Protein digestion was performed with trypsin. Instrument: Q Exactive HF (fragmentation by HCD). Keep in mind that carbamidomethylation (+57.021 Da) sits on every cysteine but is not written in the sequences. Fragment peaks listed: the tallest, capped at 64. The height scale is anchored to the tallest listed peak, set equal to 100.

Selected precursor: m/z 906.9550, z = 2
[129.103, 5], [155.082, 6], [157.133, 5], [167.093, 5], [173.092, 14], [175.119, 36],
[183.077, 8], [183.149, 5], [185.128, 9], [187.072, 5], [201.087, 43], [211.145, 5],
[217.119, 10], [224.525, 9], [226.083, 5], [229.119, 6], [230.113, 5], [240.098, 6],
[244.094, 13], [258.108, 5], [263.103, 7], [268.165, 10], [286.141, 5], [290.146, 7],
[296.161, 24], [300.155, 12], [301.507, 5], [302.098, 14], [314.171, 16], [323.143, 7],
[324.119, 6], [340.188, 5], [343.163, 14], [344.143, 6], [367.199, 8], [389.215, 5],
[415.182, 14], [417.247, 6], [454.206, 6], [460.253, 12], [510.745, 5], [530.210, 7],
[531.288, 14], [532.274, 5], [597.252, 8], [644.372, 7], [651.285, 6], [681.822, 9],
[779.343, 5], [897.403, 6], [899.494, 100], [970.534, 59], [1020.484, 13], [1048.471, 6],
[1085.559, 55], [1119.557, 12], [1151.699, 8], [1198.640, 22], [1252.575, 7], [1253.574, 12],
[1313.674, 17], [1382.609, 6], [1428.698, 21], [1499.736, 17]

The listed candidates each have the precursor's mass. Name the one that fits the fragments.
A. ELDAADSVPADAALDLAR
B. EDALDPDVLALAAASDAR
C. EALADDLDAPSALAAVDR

C, which is EALADDLDAPSALAAVDR. Matched b and y ions: 3 for A, 1 for B and 15 for C.

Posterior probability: 99%
Peaks accounted for: int. AL-28 = 157.133 | a2 = 173.092 | y1 = 175.119 | b2-18 = 183.077 | int. AL = 185.128 | int. AD = 187.072 | b2 = 201.087 | int. DL = 229.119 | int. AVD = 286.141 | y2 = 290.146 | b3-18 = 296.161 | int. LAD = 300.155 | int. ADD = 302.098 | b3 = 314.171 | int. DDL = 344.143 | b4-18 = 367.199 | y3 = 389.215 | int. LADD = 415.182 | y4 = 460.253 | y5 = 531.288 | b6-18 = 597.252 | y6 = 644.372 | y9 = 899.494 | y10 = 970.534 | y11 = 1085.559 | y12 = 1198.640 | y13 = 1313.674 | y14 = 1428.698 | y15 = 1499.736